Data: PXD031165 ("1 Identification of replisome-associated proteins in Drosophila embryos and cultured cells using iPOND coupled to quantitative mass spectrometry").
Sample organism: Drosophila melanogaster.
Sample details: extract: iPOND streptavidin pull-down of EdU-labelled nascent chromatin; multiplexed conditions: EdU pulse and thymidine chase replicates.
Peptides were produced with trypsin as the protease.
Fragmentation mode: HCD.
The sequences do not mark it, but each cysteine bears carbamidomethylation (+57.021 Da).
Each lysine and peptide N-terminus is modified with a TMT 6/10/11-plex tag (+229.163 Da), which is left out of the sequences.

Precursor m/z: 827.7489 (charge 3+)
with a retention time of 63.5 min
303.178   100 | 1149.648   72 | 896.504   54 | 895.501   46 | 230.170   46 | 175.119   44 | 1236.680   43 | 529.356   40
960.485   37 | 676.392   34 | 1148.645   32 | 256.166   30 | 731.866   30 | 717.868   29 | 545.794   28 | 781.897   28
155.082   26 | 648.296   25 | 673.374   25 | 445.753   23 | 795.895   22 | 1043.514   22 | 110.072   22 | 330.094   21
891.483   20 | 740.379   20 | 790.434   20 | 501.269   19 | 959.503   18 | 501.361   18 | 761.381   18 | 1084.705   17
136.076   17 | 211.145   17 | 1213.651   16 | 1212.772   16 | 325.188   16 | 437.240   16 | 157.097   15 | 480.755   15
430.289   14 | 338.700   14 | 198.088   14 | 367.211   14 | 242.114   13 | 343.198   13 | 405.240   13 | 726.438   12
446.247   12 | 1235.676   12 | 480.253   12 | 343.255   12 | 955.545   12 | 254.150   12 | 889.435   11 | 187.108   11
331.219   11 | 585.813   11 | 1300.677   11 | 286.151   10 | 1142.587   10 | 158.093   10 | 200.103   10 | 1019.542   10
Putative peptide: ISVM[+15.9949]GGTQAANVM[+15.9949]AQITEDQR (99%)
Modified residues: oxidation on M4 and oxidation on M13 | Precursor mass error: +1.9 ppm | Bonds covered: 13 of 20 | Source protein: Probable methylcrotonoyl-CoA carboxylase beta chain, mitochondrial (Mccc2, Q9V9A7) | Location: 485-505 | Species: Drosophila melanogaster | Stretches of unproven order: A9-M13, T17-D19
Ion assignments: 158.093 -> y1-NH3 | 175.119 -> y1 | 230.170 -> cleaved tag | 286.151 -> y2-NH3 | 303.178 -> y2 | 325.188 -> int. QIT-H2O | 343.198 -> int. QIT | 343.255 -> b1 | 430.289 -> b2 | 501.361 -> a3 | 529.356 -> b3 | 648.296 -> y5 | 676.392 -> b4 | 726.438 -> b6-CH4SO | 761.381 -> y6 | 790.434 -> b6 | 889.435 -> y7 | 891.483 -> b7 | 955.545 -> b8-CH4SO | 960.485 -> y8 | 1019.542 -> b8 | 1043.514 -> y9-CH4SO | 1142.587 -> y10-CH4SO